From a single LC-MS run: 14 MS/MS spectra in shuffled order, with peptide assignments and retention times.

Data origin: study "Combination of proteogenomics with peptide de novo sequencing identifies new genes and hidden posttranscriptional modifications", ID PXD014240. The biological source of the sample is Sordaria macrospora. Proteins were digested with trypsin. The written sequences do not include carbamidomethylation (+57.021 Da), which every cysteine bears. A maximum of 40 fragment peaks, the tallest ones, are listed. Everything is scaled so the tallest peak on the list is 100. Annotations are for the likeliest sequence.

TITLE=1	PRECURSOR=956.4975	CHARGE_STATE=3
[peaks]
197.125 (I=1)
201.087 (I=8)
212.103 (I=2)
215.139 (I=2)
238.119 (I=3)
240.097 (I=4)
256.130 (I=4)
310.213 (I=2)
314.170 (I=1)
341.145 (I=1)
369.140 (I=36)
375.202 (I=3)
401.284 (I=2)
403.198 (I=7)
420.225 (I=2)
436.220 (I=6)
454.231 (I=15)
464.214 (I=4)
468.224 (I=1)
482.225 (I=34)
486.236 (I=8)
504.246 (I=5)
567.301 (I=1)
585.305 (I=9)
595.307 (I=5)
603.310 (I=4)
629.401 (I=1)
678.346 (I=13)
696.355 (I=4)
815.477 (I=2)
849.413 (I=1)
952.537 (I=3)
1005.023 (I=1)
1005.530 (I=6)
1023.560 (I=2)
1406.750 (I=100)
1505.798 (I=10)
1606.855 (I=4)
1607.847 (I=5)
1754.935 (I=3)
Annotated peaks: 201.087 (int AE); 212.103 (a3); 215.139 (int IT); 238.119 (int PSA-H2O); 240.097 (b3); 256.130 (int PSA); 314.170 (int AEI); 341.145 (a4); 369.140 (b4); 401.284 (y3); 403.198 (int PSAF); 454.231 (a5); 464.214 (b5-H2O); 482.225 (b5); 504.246 (int PSAFT); 595.307 (b6); 603.310 (int PSAFTV); 629.401 (y5); 678.346 (b7-H2O); 696.355 (b7); 815.477 (y6); 952.537 (y7); 1005.023 (y18++); 1023.560 (y8); 1406.750 (y12); 1505.798 (y13); 1606.855 (y14); 1607.847 (y14 isotope)
Top hit: (-17.03)-QGAEIITYPSAFTVPTGQAHWEVLLR - secure, 99%
tR = 102.9 min

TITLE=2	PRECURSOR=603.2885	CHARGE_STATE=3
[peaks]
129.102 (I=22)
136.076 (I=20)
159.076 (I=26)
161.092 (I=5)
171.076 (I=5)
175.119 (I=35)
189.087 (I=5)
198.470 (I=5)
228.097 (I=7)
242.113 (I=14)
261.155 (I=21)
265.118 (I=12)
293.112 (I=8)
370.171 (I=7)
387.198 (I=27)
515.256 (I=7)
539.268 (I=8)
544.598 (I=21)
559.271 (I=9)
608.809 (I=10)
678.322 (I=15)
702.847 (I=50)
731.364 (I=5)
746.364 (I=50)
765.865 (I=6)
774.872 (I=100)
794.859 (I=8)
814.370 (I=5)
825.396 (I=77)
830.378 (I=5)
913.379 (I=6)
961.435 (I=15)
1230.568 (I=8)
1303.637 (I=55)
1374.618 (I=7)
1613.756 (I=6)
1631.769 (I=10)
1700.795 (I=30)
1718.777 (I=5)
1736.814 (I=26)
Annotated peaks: 136.076 (Imm-Y); 159.076 (b2); 161.092 (int ST-CO); 171.076 (int ST-H2O); 175.119 (y1); 189.087 (int ST); 242.113 (b3-H2O); 265.118 (int EY-CO); 293.112 (int EY); 370.171 (y3-NH3); 387.198 (y3); 515.256 (y4); 559.271 (y9++); 608.809 (y10++); 678.322 (y5); 702.847 (y12++); 746.364 (y13++); 765.865 (y14-H2O++); 774.872 (y14++); 825.396 (y15++); 961.435 (y8); 1303.637 (y11); 1631.769 (y15-H2O); 1736.814 (y16)
Top hit: ASTGSTSVRGPEYQPDR - secure, 99%
tR = 13.2 min

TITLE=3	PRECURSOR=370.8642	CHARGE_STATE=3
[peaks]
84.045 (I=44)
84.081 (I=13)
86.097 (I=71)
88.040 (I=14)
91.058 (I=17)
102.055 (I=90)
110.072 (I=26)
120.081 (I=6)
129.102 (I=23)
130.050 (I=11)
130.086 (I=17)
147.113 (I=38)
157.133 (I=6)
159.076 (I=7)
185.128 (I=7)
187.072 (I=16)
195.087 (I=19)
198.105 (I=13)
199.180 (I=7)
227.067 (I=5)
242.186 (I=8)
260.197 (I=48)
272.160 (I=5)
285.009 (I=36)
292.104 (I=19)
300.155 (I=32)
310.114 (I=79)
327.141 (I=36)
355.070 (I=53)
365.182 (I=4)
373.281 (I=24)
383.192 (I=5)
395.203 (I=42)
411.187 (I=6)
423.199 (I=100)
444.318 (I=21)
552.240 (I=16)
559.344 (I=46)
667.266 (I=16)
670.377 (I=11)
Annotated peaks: 84.045 (Imm-E-H2O); 84.081 (Imm-K-NH3); 86.097 (Imm-L/I); 88.040 (Imm-D); 102.055 (Imm-E); 110.072 (Imm-H); 129.102 (y1-H2O); 130.086 (y1-NH3); 147.113 (y1); 157.133 (int AL-CO); 159.076 (int DA-CO); 185.128 (int AL); 187.072 (int DA); 195.087 (b2); 242.186 (y2-H2O); 260.197 (y2); 292.104 (b3-H2O); 300.155 (int DAL); 310.114 (b3); 373.281 (y3); 395.203 (a4); 423.199 (b4); 444.318 (y4); 552.240 (b5); 559.344 (y5); 667.266 (b6); 670.377 (y6-H2O)
Top hit: HGDIEDALLK - secure, 99%
tR = 34.1 min

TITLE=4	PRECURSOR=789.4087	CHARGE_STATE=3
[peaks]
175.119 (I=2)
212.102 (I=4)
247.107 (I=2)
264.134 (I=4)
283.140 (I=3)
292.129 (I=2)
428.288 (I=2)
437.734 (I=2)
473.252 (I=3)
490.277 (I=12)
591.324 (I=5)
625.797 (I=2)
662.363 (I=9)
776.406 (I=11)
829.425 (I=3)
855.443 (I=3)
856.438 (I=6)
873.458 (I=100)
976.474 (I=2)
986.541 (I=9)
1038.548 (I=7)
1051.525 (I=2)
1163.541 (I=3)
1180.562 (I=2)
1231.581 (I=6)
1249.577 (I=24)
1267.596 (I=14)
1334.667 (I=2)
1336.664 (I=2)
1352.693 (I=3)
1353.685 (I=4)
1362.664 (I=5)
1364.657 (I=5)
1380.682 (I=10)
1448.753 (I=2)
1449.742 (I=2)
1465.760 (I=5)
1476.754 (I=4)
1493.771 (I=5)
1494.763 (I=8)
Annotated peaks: 175.119 (y1); 212.102 (int PN); 264.134 (a2); 283.140 (int PNA); 292.129 (b2); 473.252 (y4-NH3); 490.277 (y4); 591.324 (y5); 662.363 (y6); 776.406 (y7); 855.443 (y8-H2O); 856.438 (y8-NH3); 873.458 (y8); 986.541 (y9); 1051.525 (b8); 1163.541 (b9-NH3); 1180.562 (b9); 1249.577 (b10-H2O); 1267.596 (b10); 1352.693 (a11); 1362.664 (b11-H2O); 1380.682 (b11); 1465.760 (a12); 1493.771 (b12); 1494.763 (b12 isotope)
Top hit: QYFIIRDDESILPNATPFAR - secure, 99%
tR = 75.9 min

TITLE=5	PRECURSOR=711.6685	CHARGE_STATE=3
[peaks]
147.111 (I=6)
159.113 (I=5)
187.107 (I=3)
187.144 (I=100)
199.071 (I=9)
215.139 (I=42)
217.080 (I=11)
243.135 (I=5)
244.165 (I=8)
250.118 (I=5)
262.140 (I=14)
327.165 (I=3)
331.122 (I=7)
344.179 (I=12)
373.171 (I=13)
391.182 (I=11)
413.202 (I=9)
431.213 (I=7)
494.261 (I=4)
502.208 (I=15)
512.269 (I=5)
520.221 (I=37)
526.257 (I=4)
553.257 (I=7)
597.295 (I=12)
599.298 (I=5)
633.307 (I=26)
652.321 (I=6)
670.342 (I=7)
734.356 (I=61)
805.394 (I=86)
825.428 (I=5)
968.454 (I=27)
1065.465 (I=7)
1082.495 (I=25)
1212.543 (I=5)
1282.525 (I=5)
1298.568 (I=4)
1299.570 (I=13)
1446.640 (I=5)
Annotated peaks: 147.111 (y1); 159.113 (int SV-CO); 187.107 (int SV); 187.144 (a2); 199.071 (int ES-H2O); 215.139 (b2); 217.080 (int ES); 243.135 (int LE); 262.140 (y2); 331.122 (int SEN); 344.179 (b3); 373.171 (y3-H2O); 391.182 (y3); 413.202 (b4-H2O); 431.213 (b4); 502.208 (y4-H2O); 512.269 (b5-H2O); 520.221 (y4); 599.298 (b6-H2O); 633.307 (y5); 670.342 (b7-H2O); 734.356 (y6); 805.394 (y7); 968.454 (y8); 1065.465 (y9-NH3); 1082.495 (y9); 1298.568 (y11)
Top hit: TLESVSAFSENYATIEEDK - secure, 99%
tR = 61.8 min

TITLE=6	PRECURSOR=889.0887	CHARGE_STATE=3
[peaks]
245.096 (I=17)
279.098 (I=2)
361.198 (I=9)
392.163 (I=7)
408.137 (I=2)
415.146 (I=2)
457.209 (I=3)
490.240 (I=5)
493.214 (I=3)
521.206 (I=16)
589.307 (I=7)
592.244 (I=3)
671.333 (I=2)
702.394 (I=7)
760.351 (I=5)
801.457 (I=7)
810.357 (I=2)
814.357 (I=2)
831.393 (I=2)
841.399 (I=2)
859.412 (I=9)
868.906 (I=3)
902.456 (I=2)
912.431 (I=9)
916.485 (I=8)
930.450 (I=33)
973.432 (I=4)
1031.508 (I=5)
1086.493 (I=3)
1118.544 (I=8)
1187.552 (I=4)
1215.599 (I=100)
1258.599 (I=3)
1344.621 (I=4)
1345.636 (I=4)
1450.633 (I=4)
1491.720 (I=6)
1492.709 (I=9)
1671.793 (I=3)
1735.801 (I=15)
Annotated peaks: 245.096 (int PM(+15.99)); 361.198 (y2); 392.163 (int PM(+15.99)F); 415.146 (int PSDD); 457.209 (b9-NH3++); 490.240 (y3); 521.206 (int PM(+15.99)FE); 589.307 (y4); 702.394 (y5); 760.351 (b7); 801.457 (y6); 841.399 (b8-H2O); 859.412 (b8); 902.456 (a9); 912.431 (b9-H2O); 916.485 (y7); 930.450 (b9); 973.432 (b18-H2O++); 1031.508 (y8); 1118.544 (y9); 1215.599 (y10); 1344.621 (y11); 1450.633 (b13); 1491.720 (y12); 1671.793 (y14-CH4SO); 1735.801 (y14)
Top hit: TGTKENEVAPM(+15.99)FEPSDDVIVEWR - secure, 99%
tR = 66.3 min

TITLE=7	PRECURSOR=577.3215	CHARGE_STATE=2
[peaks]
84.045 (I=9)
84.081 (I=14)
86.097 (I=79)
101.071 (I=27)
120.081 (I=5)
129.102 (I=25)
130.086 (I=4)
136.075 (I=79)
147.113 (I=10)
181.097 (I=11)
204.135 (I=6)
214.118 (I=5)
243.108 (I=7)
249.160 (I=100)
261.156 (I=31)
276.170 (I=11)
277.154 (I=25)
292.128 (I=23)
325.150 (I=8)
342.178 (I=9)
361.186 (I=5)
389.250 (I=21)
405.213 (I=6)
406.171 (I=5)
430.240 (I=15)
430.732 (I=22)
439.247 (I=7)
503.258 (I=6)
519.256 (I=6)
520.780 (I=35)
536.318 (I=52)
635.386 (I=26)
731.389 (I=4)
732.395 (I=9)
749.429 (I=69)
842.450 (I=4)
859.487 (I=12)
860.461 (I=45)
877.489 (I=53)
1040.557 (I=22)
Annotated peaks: 84.045 (Imm-Q-NH3); 84.081 (Imm-K-NH3); 86.097 (Imm-L/I); 101.071 (Imm-Q); 120.081 (Imm-F); 129.102 (y1-H2O); 130.086 (y1-NH3); 136.075 (Imm-Y); 147.113 (y1); 204.135 (y2); 214.118 (int NV); 243.108 (int QN); 249.160 (a2); 261.156 (y3); 276.170 (int FK); 277.154 (b2); 292.128 (int YQ); 342.178 (int QNV); 361.186 (int NVF); 389.250 (y4); 405.213 (b3); 406.171 (int YQN); 430.732 (y8-NH3++); 439.247 (y8++); 519.256 (b4); 520.780 (y9++); 536.318 (y5); 635.386 (y6); 749.429 (y7); 860.461 (y8-NH3); 877.489 (y8); 1040.557 (y9)
Top hit: IYQNVFKGGK - secure, 99%
tR = 16.4 min

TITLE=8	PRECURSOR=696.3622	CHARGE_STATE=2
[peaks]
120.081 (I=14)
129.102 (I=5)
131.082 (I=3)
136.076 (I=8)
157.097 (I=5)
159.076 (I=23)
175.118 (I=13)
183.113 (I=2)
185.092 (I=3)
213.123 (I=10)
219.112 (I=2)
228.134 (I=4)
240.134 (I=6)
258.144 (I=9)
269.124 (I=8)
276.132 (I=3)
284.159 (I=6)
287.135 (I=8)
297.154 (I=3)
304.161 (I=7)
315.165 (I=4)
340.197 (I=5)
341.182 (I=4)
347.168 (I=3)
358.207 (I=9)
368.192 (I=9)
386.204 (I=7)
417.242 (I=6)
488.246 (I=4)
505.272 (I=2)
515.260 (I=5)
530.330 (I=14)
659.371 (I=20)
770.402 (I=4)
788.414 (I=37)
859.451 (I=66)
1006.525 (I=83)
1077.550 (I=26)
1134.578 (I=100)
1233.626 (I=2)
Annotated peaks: 120.081 (Imm-F); 129.102 (int GV-CO); 131.082 (a2); 157.097 (int GV); 159.076 (b2); 175.118 (y1); 219.112 (int AF); 228.134 (int VGA); 240.134 (b3-H2O); 258.144 (b3); 276.132 (int GAF); 287.135 (y2-NH3); 297.154 (b4-H2O); 304.161 (y2); 315.165 (b4); 347.168 (int GAFA); 358.207 (a5); 368.192 (b5-H2O); 386.204 (b5); 417.242 (y3); 515.260 (b6-H2O); 530.330 (y4); 659.371 (y5); 770.402 (y6-H2O); 788.414 (y6); 859.451 (y7); 1006.525 (y8); 1077.550 (y9); 1134.578 (y10)
Top hit: TGVGAFAEELIER - secure, 99%
tR = 66.9 min

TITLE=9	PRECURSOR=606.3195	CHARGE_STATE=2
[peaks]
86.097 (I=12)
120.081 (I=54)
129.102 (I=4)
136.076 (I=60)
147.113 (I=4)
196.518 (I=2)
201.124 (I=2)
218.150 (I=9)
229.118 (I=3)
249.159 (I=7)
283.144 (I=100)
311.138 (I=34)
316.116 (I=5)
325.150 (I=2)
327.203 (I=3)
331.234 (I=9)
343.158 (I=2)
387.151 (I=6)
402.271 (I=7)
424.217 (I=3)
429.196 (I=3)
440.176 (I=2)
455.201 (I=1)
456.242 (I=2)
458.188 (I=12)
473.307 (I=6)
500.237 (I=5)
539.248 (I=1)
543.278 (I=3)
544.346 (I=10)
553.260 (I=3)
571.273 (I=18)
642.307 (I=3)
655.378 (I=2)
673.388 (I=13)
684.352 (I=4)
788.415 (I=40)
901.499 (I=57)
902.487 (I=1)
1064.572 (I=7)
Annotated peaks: 86.097 (Imm-L/I); 120.081 (Imm-F); 129.102 (y1-H2O); 136.076 (Imm-Y); 147.113 (y1); 201.124 (y2-NH3); 218.150 (y2); 229.118 (int LD); 283.144 (a2); 311.138 (b2); 316.116 (int DEA); 327.203 (int AAAI); 331.234 (y3); 343.158 (int EAAA); 387.151 (int DEAA); 402.271 (y4); 429.196 (int LDEA); 473.307 (y5); 539.248 (b4); 544.346 (y6); 655.378 (y7-H2O); 673.388 (y7); 788.415 (y8); 901.499 (y9); 1064.572 (y10)
Top hit: FYLDEAAAIAK - secure, 99%
tR = 55.9 min

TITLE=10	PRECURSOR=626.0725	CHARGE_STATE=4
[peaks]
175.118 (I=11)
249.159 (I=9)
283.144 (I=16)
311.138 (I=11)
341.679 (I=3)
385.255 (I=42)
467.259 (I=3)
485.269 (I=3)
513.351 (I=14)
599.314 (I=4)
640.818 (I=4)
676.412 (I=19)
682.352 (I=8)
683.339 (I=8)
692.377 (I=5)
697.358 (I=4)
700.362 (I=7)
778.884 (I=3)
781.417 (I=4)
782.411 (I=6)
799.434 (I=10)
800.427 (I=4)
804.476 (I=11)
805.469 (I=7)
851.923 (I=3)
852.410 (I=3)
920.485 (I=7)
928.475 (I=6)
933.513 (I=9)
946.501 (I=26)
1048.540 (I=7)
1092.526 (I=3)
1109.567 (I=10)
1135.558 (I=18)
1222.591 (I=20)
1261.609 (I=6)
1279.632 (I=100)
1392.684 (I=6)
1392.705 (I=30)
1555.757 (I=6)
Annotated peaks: 175.118 (y1); 283.144 (int FY-CO); 311.138 (int FY); 341.679 (b6-H2O++); 385.255 (y3); 467.259 (y7++); 485.269 (b4); 513.351 (y4); 599.314 (b5); 676.412 (y5); 682.352 (b6-H2O); 683.339 (b6-NH3); 700.362 (b6); 781.417 (b7-H2O); 782.411 (b7-NH3); 799.434 (b7); 804.476 (y6); 851.923 (y14++); 928.475 (b8-H2O); 933.513 (y7); 946.501 (b8); 1048.540 (y8); 1092.526 (b9-NH3); 1109.567 (b9); 1135.558 (y9); 1222.591 (y10); 1261.609 (y11-H2O); 1279.632 (y11); 1392.705 (y12); 1555.757 (y13)
Top hit: DKLQNTVFYLGSSDEQYKPIR - secure, 99%
tR = 54.1 min

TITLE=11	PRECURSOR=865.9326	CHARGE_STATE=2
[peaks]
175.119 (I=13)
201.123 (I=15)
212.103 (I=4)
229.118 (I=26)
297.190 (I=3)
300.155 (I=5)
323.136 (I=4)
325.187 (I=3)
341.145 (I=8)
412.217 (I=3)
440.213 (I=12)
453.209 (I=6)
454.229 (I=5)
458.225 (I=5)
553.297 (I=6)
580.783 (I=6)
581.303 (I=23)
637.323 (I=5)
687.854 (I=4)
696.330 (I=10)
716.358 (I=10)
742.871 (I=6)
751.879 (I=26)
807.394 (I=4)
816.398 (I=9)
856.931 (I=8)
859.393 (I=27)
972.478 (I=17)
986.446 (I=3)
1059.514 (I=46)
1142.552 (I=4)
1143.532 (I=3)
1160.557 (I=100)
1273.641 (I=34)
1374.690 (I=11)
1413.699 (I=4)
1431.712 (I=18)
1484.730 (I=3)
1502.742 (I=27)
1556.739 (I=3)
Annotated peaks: 175.119 (y1); 201.123 (a2); 229.118 (b2); 300.155 (b3); 440.213 (b5-H2O); 453.209 (y3); 458.225 (b5); 553.297 (b6-H2O); 580.783 (y9++); 581.303 (y4); 637.323 (y10++); 687.854 (y11++); 696.330 (y5); 716.358 (y12++); 742.871 (y13-H2O++); 751.879 (y13++); 807.394 (y14-H2O++); 816.398 (y14++); 856.931 (precursor-H2O++); 859.393 (y6); 972.478 (y7); 1059.514 (y8); 1142.552 (y9-H2O); 1143.532 (y9-NH3); 1160.557 (y9); 1273.641 (y10); 1374.690 (y11); 1413.699 (y12-H2O); 1431.712 (y12); 1484.730 (y13-H2O); 1502.742 (y13); 1556.739 (b14)
Top hit: VEAGTITSLYDKYDR - secure, 99%
tR = 46.5 min

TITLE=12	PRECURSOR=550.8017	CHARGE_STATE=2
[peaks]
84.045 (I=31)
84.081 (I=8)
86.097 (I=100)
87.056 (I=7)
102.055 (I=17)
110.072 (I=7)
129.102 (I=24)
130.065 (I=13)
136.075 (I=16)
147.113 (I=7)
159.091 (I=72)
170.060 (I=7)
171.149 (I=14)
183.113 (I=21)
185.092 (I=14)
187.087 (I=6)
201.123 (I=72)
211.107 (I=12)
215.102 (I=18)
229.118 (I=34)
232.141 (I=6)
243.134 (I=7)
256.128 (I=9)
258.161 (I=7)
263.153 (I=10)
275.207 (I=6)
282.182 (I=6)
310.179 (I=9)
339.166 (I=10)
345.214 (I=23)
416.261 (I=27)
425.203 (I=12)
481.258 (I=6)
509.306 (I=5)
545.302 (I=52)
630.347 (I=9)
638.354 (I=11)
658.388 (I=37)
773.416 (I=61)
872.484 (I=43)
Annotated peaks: 84.045 (Imm-E-H2O); 86.097 (Imm-L/I); 102.055 (a1); 201.123 (a2); 211.107 (b2-H2O); 215.102 (int VD); 229.118 (b2); 232.141 (y2); 243.134 (int IE); 310.179 (b3-H2O); 416.261 (y4); 425.203 (b4-H2O); 545.302 (y5); 658.388 (y6); 773.416 (y7); 872.484 (y8)
Top hit: EVVDIEALRG - secure, 99%
tR = 50.6 min

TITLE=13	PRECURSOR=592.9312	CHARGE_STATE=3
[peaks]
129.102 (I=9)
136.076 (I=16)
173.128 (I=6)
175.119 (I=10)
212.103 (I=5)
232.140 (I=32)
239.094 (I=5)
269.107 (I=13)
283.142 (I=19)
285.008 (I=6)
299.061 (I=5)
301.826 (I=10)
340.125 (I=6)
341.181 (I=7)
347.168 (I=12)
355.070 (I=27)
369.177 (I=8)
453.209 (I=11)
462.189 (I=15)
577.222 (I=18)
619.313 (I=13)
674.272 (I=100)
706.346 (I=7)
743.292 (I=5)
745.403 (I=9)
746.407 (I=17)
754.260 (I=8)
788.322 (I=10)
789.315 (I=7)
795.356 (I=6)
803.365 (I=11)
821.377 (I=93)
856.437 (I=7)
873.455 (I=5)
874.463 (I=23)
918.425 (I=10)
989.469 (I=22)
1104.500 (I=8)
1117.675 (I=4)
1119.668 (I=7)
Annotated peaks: 175.119 (y1); 212.103 (int NP); 232.140 (y2); 283.142 (int PAN); 340.125 (int HSD); 341.181 (a4); 347.168 (y3); 369.177 (b4); 453.209 (int LHSD); 462.189 (y4); 577.222 (y5); 619.313 (b6); 674.272 (y6); 706.346 (b7); 788.322 (y7); 803.365 (b8-H2O); 821.377 (b8); 918.425 (b9); 989.469 (b10)
Top hit: (-17.03)-QSAVLHSDPANPDDDGR - secure, 99%
tR = 33.7 min

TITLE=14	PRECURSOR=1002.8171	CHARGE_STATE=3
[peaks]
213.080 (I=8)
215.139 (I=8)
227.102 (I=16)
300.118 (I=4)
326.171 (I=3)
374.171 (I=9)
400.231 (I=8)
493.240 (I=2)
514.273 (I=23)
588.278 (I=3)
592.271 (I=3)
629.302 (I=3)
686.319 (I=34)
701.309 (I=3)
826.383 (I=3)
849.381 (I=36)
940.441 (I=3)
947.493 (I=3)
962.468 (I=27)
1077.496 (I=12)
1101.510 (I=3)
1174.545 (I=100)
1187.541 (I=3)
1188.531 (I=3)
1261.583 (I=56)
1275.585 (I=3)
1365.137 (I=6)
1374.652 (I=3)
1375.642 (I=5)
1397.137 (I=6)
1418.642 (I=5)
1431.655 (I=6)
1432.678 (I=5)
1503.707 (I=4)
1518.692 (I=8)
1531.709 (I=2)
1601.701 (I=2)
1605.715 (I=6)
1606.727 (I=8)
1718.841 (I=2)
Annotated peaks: 215.139 (b2); 227.102 (int PE); 300.118 (int SPD); 326.171 (int PDL); 374.171 (int PEF); 400.231 (y3); 514.273 (y4); 629.302 (y5); 686.319 (y6); 849.381 (y7); 962.468 (y8); 1077.496 (y9); 1174.545 (y10); 1187.541 (b10); 1261.583 (y11); 1374.652 (y12); 1518.692 (y14); 1718.841 (y16)
Top hit: LTPEFFAPHM(+15.99)TLSSGISPDLYGDNPQR - secure, 99%
tR = 76.4 min